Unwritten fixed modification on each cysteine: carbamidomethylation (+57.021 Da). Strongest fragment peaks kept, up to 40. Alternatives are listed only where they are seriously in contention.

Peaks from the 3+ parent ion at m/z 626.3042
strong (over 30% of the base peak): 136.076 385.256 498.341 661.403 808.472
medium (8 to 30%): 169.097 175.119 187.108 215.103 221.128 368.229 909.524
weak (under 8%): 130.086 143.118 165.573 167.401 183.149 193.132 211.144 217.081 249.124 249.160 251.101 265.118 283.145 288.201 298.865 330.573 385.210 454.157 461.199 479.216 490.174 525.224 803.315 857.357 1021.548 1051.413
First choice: VDYTDGTSETFYIPLR
Confidence: 99%
Other candidates: none found
Molecular formula: C85H125N19O29; Precursor mass error: +0.9 ppm; Backbone bonds with an ion: 9 of 15; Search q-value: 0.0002
What each peak is: 661.40 y5; 385.26 y3; 136.08 immonium Y; 808.47 y6; 498.34 y4; 909.52 y7; 175.12 y1; 368.23 y3-NH3; 215.10 b2; 221.13 int. TF-CO; 187.11 a2; 211.14 int. IP; 183.15 int. IP-CO; 479.22 b4; 193.13 y3++; 288.20 y2; 249.12 int. TF; 1051.41 b10-H2O; 265.12 int. YT; 461.20 b4-H2O; 217.08 int. TD

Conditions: This one is from Flavobacterium johnsoniae. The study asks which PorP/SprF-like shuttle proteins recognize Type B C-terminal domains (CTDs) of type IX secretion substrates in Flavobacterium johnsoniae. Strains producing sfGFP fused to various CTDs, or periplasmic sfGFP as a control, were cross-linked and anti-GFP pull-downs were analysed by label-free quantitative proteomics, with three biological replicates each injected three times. Sample details: strain: CJ1827 (streptomycin-resistant derivative of ATCC 17061); material: cell lysate; medium: Casitone Yeast Extract (CYE); extract: anti-GFP co-immunoprecipitation after DSSO cross-linking. Proteolytic enzyme: trypsin. Which instrument? Q Exactive Plus. Peaks come from MaxQuant's processed lists, in which most multiply charged fragments are given as 1+.